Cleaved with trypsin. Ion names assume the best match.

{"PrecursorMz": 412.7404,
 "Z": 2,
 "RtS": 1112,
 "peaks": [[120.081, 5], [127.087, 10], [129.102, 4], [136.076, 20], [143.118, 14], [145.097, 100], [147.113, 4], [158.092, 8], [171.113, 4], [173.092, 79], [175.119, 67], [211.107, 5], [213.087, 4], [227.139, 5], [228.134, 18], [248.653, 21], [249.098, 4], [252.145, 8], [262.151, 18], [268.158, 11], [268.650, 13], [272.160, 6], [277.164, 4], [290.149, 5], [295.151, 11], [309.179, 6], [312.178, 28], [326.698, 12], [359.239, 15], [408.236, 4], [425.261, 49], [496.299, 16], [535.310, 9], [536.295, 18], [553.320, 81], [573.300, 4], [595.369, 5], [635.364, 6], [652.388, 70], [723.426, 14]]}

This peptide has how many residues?
Residues: 7.

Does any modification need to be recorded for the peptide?
No modifications to list.

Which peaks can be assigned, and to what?
y1 +R 175.12
y2 +H 312.18
y3 +I 425.26
y4 +Q 553.32
y4++ 277.16
y5 +V 652.39
y5++ 326.70
y6 +A 723.43
b2 +TA 173.09
b3 +V 272.16
y1-NH3 158.09
y2-NH3 295.15
y3-NH3 408.24
y4-H2O 535.31
y4-NH3 536.30
y4-NH3++ 268.65
y5-NH3 635.36
a2 145.10
internal AV-CO 143.12
internal AV 171.11
internal VQ 228.13

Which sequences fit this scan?
TAVQIHR
Match probability: 0.99
Other candidates: nothing close

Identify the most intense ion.
The ion a2 gives the peak at m/z 145.097; it corresponds to the first 2 residues (TA), charge 1+, minus CO.

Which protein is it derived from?
RNA helicase (PTSG_12843, F2UN04, Salpingoeca rosetta), residues 140 to 146.

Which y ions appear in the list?
y1, y2, y3, y4, y5 and y6.